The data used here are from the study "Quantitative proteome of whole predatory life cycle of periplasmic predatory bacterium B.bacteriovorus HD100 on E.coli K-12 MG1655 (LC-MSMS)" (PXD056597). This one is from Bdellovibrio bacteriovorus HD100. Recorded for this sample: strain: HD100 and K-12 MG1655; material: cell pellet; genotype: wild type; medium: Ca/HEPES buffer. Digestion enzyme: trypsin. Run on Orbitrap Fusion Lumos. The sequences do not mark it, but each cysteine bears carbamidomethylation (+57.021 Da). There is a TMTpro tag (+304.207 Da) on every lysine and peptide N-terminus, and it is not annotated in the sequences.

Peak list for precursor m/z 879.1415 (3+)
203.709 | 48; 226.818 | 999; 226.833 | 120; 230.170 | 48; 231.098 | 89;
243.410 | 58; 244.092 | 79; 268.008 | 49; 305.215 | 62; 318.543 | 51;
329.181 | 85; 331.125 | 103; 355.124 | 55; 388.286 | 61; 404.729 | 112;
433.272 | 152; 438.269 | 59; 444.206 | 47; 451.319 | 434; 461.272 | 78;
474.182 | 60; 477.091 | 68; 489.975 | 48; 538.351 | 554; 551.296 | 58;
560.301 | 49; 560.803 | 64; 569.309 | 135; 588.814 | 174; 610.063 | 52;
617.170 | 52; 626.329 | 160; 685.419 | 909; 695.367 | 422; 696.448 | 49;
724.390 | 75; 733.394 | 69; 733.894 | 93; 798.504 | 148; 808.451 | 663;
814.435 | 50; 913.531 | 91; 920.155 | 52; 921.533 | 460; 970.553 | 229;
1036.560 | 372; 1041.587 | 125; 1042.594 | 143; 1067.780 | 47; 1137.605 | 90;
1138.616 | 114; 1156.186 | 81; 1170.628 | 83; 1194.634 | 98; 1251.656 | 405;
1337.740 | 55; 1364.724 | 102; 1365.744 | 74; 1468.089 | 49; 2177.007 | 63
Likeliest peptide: QFDLIDTGGITEAGDIFSK - 0.99
Modified residues: only the fixed ones
Formula: C106[13C]14H189N23[15N]4O38
Explained intensity: 63%
Cleavages seen: 17 of 18
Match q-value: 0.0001
From protein: GTPase Der (engA, Q6MLR3)
Residues: 59-77
Organism: Bdellovibrio bacteriovorus
What each peak is:
ion	m/z
y3	685.419
b4	808.451
y2	538.351
b5	921.533
y1	451.319
b3	695.367
b9	1251.656
b6	1036.560
y6	970.553
b1	433.272
y4	798.504
y7 iso1	1042.594
y7	1041.587
b7 iso1	1138.616
internal DTGG	331.125
b10	1364.724
b8	1194.634
y5	913.531
b7	1137.605
internal TE	231.098
internal TGGI	329.181
y8	1170.628
internal AGD	244.092
intact tag	305.215